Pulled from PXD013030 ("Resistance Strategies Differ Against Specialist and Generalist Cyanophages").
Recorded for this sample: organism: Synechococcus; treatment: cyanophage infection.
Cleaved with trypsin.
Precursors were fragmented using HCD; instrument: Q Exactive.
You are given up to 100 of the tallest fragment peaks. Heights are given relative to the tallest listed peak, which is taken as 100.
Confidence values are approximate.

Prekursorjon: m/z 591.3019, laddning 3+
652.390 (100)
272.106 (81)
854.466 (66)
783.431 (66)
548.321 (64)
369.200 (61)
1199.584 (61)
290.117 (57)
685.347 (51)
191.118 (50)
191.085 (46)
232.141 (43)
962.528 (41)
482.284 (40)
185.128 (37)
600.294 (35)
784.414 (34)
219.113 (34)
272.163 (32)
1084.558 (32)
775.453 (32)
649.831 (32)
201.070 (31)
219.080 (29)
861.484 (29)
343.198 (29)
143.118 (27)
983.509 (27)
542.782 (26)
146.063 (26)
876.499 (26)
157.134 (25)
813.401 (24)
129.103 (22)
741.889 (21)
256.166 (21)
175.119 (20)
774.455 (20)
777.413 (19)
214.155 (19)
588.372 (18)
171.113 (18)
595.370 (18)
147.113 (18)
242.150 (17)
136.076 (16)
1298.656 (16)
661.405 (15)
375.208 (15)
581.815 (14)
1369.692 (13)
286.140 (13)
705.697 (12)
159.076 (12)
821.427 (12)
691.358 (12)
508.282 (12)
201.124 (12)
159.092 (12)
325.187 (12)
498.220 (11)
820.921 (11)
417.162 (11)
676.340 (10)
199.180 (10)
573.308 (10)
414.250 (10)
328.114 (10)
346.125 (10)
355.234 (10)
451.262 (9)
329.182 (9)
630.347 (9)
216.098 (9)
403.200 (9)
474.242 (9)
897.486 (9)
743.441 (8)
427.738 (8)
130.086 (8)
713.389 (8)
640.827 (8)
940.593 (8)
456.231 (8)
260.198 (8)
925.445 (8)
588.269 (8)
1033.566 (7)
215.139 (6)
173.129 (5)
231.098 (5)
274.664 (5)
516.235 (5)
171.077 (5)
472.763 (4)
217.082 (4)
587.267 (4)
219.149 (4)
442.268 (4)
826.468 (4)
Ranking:
1) MSALAVDTEAMGLIHGR [very strong]
Modified residues: none | Calculated monoisotopic mass: 1770.8757 Da | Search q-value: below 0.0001 | Order taken from the database: none
Identified fragments: 175.119 -> y1, 232.141 -> y2, 369.200 -> y3, 482.284 -> y4, 595.370 -> y5, 652.390 -> y6, 783.431 -> y7, 854.466 -> y8, 427.738 -> y8++, 983.509 -> y9, 1084.558 -> y10, 542.782 -> y10++, 1199.584 -> y11, 600.294 -> y11++, 1298.656 -> y12, 649.831 -> y12++, 1369.692 -> y13, 685.347 -> y13++, 741.889 -> y14++, 777.413 -> y15++, 820.921 -> y16++, 219.080 -> b2, 290.117 -> b3, 403.200 -> b4, 474.242 -> b5, 573.308 -> b6, 640.827 -> y12-H2O++, 676.340 -> y13-H2O++, 201.070 -> b2-H2O, 272.106 -> b3-H2O, 456.231 -> b5-H2O, 191.085 -> a2, 375.208 -> a4, 143.118 -> internal AV-CO, 157.134 -> internal AL-CO, 159.076 -> internal SA, 171.113 -> internal AV, 185.128 -> internal AL, 217.082 -> internal DT, 231.098 -> internal TE, 256.166 -> internal ALA, 272.163 -> internal SAL, 286.140 -> internal AVD, 328.114 -> internal DTE-H2O, 343.198 -> internal SALA, 346.125 -> internal DTE, 355.234 -> internal ALAV, 417.162 -> internal DTEA, 821.427 -> y16++ isotope
Likely also present: FATSWTNLIK/2 at m/z 590.82, with 147.113 -> y1, 219.113 -> b2, 260.198 -> y2, 588.372 -> y5, 774.455 -> y6, 861.484 -> y7, 962.528 -> y8, 1033.566 -> y9